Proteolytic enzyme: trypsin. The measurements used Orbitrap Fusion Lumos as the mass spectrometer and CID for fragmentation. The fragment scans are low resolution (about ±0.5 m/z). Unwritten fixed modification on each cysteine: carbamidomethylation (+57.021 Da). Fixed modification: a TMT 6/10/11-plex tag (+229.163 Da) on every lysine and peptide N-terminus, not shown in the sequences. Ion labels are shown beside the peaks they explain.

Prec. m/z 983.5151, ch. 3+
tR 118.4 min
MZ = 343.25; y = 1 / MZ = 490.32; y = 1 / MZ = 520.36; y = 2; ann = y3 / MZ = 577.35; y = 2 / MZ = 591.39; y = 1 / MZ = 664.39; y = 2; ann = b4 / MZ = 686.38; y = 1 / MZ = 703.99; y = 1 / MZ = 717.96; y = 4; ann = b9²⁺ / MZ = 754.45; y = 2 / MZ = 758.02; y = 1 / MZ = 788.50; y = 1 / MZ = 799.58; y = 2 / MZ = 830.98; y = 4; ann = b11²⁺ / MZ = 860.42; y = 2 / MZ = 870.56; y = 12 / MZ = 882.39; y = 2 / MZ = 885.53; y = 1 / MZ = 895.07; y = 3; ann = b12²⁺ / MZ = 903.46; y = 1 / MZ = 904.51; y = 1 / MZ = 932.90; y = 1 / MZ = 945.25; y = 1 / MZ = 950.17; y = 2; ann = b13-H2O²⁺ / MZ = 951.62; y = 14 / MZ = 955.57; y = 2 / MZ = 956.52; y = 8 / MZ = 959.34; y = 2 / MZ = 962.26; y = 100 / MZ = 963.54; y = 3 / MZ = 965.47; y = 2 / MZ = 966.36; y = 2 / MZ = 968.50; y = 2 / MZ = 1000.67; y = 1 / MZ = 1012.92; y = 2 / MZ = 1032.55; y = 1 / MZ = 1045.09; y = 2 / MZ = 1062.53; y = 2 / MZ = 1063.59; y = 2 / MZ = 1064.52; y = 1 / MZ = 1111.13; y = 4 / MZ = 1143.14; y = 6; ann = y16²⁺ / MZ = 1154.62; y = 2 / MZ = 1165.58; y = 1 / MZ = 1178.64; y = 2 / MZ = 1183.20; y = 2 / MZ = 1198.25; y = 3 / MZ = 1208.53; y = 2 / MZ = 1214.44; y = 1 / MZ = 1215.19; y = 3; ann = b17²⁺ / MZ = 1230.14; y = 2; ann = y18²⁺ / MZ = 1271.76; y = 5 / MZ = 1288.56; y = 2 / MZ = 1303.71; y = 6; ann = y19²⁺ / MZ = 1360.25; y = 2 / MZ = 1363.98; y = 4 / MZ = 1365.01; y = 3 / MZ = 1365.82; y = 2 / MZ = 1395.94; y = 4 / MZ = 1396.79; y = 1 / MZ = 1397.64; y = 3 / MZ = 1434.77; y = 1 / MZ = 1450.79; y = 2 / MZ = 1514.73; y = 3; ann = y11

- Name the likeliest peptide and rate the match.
  IFSSPVGCKPEQQM(+15.99)MYAGSK
P(correct): 90%
Other candidates: IFSSPVGCKPEQQMM(+15.99)YAGSK, probability 10%

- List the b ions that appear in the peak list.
  b4, b9, b11, b12 and b17.